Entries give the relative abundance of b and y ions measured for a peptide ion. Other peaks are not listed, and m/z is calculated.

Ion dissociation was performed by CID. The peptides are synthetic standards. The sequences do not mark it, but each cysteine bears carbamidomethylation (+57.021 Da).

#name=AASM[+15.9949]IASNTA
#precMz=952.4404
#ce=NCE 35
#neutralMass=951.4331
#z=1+
"mz","relative abundance","assignment"
"863.393","100.0","b9"
"762.345","29.0","b8"
"561.270","24.0","b6"
"490.233","17.0","b5"
"648.302","16.0","b7"
"810.366","13.0","y8"
"576.299","7.0","y6"
"723.334","3.0","y7"
"377.149","1.0","b4"
"881.403","1.0","y9"
END

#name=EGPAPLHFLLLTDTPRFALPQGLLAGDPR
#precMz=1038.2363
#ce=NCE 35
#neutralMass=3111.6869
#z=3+
"mz","relative abundance","assignment"
"1421.269","100.0","b27++"
"854.978","27.2","y16++"
"1379.774","13.0","y25++"
"1404.752","10.9","b13"
"1206.176","9.8","y22++"
"1274.705","9.8","y23++"
"1019.558","7.6","y19++"
"962.509","4.3","b9"
"1023.558","4.3","y10"
"1075.594","4.3","b10"
"1132.642","3.3","y21++"
"702.357","2.2","b7"
"753.404","2.2","b14++"
"804.454","2.2","y15++"
"849.425","2.2","b8"
"912.492","2.2","y17++"
"1188.678","2.2","b11"
"1335.244","2.2","b25++"
"1363.755","2.2","b26++"
"1415.292","2.2","y26++"
"1207.679","1.1","y12"
"1243.184","1.1","b23++"
"1289.725","1.1","b12"
"1331.247","1.1","y24++"
"1354.748","1.1","y13"
END

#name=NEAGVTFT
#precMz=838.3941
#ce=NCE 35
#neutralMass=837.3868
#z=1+
"mz","relative abundance","assignment"
"719.336","100.0","b7"
"471.220","61.5","b5"
"572.267","46.9","b6"
"595.309","31.2","y6"
"372.151","13.5","b4"
"524.271","9.4","y5"
"315.130","7.3","b3"
"467.250","3.1","y4"
"724.351","3.1","y7"
"244.093","2.1","b2"
"368.182","2.1","y3"
END

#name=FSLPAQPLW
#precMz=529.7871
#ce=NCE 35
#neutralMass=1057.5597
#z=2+
"mz","relative abundance","assignment"
"415.234","100.0","y3"
"644.340","92.0","b6"
"711.382","84.0","y6"
"854.477","37.0","b8"
"205.097","21.0","y1"
"516.282","15.0","b5"
"348.192","13.0","b3"
"543.293","11.0","y4"
"445.245","4.0","b4"
"614.330","4.0","y5"
"318.181","3.0","y2"
"741.393","2.0","b7"
"235.108","1.0","b2"
END

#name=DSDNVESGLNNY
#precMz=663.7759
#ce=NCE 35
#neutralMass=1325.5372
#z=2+
"mz","relative abundance","assignment"
"796.347","100.0","y7"
"531.205","85.5","b5"
"917.385","37.7","b9"
"1145.471","33.3","b11"
"410.167","26.1","y3"
"580.273","18.8","y5"
"1031.428","15.9","b10"
"296.124","13.0","y2"
"747.279","11.6","b7"
"432.136","8.7","b4"
"895.416","8.7","y8"
"523.251","7.2","y4"
"318.093","5.8","b3"
"804.301","4.3","b8"
"1009.458","4.3","y9"
END

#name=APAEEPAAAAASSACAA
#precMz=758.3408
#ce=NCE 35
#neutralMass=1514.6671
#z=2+
"mz","relative abundance","assignment"
"808.384","100.0","b9"
"950.458","97.3","b11"
"879.421","95.9","b10"
"708.298","91.9","y8"
"637.261","90.5","y7"
"666.309","70.3","b7"
"566.224","68.9","y6"
"1018.462","47.3","y12"
"737.346","43.2","b8"
"779.335","41.9","y9"
"498.219","35.1","b5"
"1037.490","33.8","b12"
"1147.505","32.4","y13"
"479.192","28.4","y5"
"1195.559","25.7","b14"
"850.372","23.0","y10"
"1124.522","20.3","b13"
"369.177","16.2","b4"
"321.123","14.9","y3"
"595.272","12.2","b6"
"392.160","9.5","y4"
"921.409","4.1","y11"
"240.134","2.7","b3"
"1347.584","1.4","y15"
"1355.590","1.4","b15"
END

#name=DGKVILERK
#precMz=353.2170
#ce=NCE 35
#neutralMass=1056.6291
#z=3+
"mz","relative abundance","assignment"
"432.257","100.0","y3"
"471.808","89.6","y8++"
"545.341","65.5","y4"
"379.250","58.6","y6++"
"152.111","48.3","y2++"
"513.303","44.8","b5"
"273.174","31.0","y4++"
"400.219","27.6","b4"
"443.298","24.1","y7++"
"303.214","20.7","y2"
"329.716","20.7","y5++"
"456.269","20.7","b8++"
"301.151","10.3","b3"
"147.113","6.9","y1"
"755.430","6.9","b7"
"313.697","3.4","b6++"
END

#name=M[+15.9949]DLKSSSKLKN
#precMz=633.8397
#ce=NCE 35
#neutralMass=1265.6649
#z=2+
"mz","relative abundance","assignment"
"567.813","100.0","b10++"
"502.809","20.0","y9++"
"376.154","14.0","b3"
"763.431","13.0","y7"
"503.766","11.0","b9++"
"1006.524","10.0","b9"
"891.526","9.0","y8"
"589.367","8.0","y5"
"263.070","7.0","b2"
"591.281","5.0","b5"
"893.440","5.0","b8"
"676.399","4.0","y6"
"374.240","3.0","y3"
"261.156","2.0","y2"
"446.267","2.0","y8++"
"504.249","2.0","b4"
"382.219","1.0","y7++"
"765.345","1.0","b7"
"1004.610","1.0","y9"
END